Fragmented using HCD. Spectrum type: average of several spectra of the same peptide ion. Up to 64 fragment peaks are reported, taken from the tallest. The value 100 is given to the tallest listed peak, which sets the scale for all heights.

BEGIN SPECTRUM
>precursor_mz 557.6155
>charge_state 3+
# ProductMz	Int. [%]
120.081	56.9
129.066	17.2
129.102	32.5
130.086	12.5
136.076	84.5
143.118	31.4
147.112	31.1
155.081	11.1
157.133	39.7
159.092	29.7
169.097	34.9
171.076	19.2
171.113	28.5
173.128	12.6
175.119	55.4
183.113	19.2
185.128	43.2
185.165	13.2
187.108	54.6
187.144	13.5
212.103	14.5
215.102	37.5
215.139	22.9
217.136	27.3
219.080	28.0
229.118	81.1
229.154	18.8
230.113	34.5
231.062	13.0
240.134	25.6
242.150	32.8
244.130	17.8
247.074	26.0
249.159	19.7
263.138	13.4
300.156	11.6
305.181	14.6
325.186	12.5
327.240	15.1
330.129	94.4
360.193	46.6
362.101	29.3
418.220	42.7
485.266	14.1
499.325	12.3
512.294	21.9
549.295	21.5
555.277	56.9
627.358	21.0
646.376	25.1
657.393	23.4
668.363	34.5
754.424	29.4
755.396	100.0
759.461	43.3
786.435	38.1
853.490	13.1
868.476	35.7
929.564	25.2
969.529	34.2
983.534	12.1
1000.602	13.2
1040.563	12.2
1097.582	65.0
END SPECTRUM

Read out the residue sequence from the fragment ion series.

The precursor's neutral mass is 1669.825 Da, given m/z 557.6155 and charge 3+.

For the y series, read from the C-terminus and start from water plus a proton (19.018):
y1 175.119: +156.101 = R
y3 418.220: +243.101 = possibly D + Q, or E + N, or G + W
y4 555.277: +137.057 = H
y5 668.363: +113.086 = L/I
y6 755.396: +87.033 = S
y7 868.476: +113.080 = L/I
y8 969.529: +101.053 = T
y9 1040.563: +71.034 = A
y10 1097.582: +57.019 = G
Delta mass, final y ion to intact peptide (MH+): 573.25 = a gap, left open

b ladder from the N-terminus, baseline proton = 1.007:
b2 215.102: +214.095 = possibly D + V
b3 330.129: +115.027 = D

Given the precursor mass, the b ion at 330.129 and the y ion at 1097.582 break bonds that are 244.13 apart: possibly F + P, or L/I + M

Combined: [214.095]D[244.13]GATLSLH[243.101]R. These steps give only the mass of each gap. L stands for leucine or isoleucine, which have the same mass.

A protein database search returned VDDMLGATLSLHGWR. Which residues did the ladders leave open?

214.095 = VD (calculated 214.095)
244.13 = ML (calculated 244.125)
243.101 = GW (calculated 243.101)
The whole peptide comes to 1669.825 Da, against 1669.825 measured.

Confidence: 99%
Fragment annotation: 159.09 Imm-W, 175.12 y1, 187.11 a2, 212.10 int(GAT-H2O), 215.10 b2, 230.11 int(GAT), 242.15 int(LGA), 330.13 b3, 362.10 int(DDM), 418.22 y3, 485.27 y8^2, 549.30 y10^2, 555.28 y4, 668.36 y5, 755.40 y6, 868.48 y7, 969.53 y8, 1040.56 y9, 1097.58 y10